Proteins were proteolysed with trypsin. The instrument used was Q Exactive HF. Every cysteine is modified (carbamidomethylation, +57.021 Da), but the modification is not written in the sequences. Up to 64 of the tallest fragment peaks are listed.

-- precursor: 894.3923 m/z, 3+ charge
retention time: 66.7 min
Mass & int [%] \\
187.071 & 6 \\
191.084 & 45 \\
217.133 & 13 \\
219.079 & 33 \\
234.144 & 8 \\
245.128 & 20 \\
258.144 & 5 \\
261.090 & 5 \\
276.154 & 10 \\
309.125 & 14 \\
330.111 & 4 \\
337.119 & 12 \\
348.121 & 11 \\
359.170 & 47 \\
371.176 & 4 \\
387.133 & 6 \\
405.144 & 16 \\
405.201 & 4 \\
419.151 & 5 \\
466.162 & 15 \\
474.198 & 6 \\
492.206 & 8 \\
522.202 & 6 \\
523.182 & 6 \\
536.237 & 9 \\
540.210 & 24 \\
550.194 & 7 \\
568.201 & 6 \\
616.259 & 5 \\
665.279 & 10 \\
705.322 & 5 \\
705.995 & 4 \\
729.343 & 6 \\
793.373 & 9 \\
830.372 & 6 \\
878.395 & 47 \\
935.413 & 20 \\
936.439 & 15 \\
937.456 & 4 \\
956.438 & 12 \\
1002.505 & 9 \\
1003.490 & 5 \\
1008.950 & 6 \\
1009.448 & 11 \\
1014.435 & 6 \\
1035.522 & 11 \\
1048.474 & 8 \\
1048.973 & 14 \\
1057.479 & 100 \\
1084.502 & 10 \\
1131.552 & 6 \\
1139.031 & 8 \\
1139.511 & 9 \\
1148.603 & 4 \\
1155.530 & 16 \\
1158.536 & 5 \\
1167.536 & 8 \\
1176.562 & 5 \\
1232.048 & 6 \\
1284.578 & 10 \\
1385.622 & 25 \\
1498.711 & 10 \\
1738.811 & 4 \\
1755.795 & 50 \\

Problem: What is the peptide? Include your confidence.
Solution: SMEGYPFNPCLTEAQYKEMEEK
ID confidence: 0.99

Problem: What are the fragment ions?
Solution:
internal EG: 187.071
a2: 191.084
internal PF-CO: 217.133
b2: 219.079
internal PF: 245.128
y2-H2O: 258.144
internal ME: 261.090
y2: 276.154
b3-H2O: 330.111
b3: 348.121
internal PFN: 359.170
internal PCL: 371.176
b4-H2O: 387.133
b4: 405.144
y3: 405.201
internal EAQY: 492.206
y4: 536.237
a5: 540.210
b5-H2O: 550.194
b5: 568.201
y5: 665.279
y6: 793.373
y14^2: 878.395
y15^2: 935.413
y7: 956.438
b17^2: 1008.950
b17^2+i: 1009.448
y17-H2O^2: 1048.474
y17-NH3^2: 1048.973
y17^2: 1057.479
y8: 1084.502
y9: 1155.530
y19-H2O^2: 1158.536
y19^2: 1167.536
y20^2: 1232.048
y10: 1284.578
y11: 1385.622
y12: 1498.711
y14: 1755.795

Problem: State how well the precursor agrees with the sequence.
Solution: The m/z calculates to 894.3905, so the error is +2.1 ppm.

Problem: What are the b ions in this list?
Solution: b2, b3, b4, b5 and b17.

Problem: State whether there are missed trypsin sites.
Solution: 1, on the C-terminal side of K17.

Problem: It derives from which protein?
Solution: arginine kinase (A0A7M7QZS6), residues 176 to 197 (not unique: other genes encoding it, 2).